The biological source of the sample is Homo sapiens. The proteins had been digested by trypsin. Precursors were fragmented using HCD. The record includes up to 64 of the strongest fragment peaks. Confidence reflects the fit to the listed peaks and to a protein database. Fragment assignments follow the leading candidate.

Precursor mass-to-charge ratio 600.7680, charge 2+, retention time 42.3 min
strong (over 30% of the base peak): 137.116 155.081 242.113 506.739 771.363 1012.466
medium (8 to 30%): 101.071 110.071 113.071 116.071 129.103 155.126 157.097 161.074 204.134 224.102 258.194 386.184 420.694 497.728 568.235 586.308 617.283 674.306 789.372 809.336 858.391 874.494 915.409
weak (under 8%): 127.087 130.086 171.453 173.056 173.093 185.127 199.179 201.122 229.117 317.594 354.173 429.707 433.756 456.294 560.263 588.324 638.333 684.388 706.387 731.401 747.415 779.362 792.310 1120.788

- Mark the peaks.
  y2 +GK (204.134), y6 (560.263), y7 +G (617.283), y8 +G (674.306), y9 +P (771.363), y9 2+ (386.184), y10 +S (858.391), y10 2+ (429.707), y11 +G (915.409), y12 +P (1012.466), y12 2+ (506.739), y1-H2O (129.103), y1-NH3 (130.086), y10-H2O 2+ (420.694), y12-H2O 2+ (497.728), a2 (161.074), int. PG-CO (127.087), int. PG (155.081), int. DG (173.056), int. PGS-H2O (224.102), int. PGS (242.113)

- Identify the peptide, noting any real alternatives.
  GMPGSPGGPGSDGK
Estimated probability: 0.99